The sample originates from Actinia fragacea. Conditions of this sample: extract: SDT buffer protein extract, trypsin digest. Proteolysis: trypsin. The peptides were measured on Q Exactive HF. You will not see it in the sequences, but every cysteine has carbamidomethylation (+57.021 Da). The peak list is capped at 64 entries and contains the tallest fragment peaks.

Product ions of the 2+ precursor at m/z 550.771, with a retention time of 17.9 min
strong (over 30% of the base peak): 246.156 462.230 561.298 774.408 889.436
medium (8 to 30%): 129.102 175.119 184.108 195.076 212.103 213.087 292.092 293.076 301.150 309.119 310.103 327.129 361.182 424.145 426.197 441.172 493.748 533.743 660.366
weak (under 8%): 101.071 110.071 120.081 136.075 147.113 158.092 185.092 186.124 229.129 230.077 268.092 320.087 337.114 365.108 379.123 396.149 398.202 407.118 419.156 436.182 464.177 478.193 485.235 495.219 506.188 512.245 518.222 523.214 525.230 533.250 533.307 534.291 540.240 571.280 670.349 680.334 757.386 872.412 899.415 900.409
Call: NPDNVVTDAR
Conf.: 0.99
PTMs: none
Chemical formula: C44H73N15O18
Explained intensity: 72%
Backbone bonds with an ion: 9 of 9
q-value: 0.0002
Interpreted peaks:
m/z 158.092: y_1-NH3
m/z 175.119: y_1
m/z 184.108: a_2
m/z 185.092: int. PD-CO
m/z 195.076: b_2-NH3
m/z 212.103: b_2
m/z 213.087: int. PD
m/z 229.129: y_2-NH3
m/z 230.077: int. DN
m/z 246.156: y_2
m/z 309.119: b_3-H2O
m/z 310.103: b_3-NH3
m/z 327.129: b_3
m/z 361.182: y_3
m/z 424.145: b_4-NH3
m/z 426.197: int. PDNV
m/z 441.172: b_4
m/z 462.230: y_4
m/z 485.235: y_9-NH3^2+
m/z 493.748: y_9^2+
m/z 512.245: a_5
m/z 523.214: b_5-NH3
m/z 540.240: b_5
m/z 561.298: y_5
m/z 660.366: y_6
m/z 757.386: y_7-NH3
m/z 774.408: y_7
m/z 872.412: y_8-NH3
m/z 889.436: y_8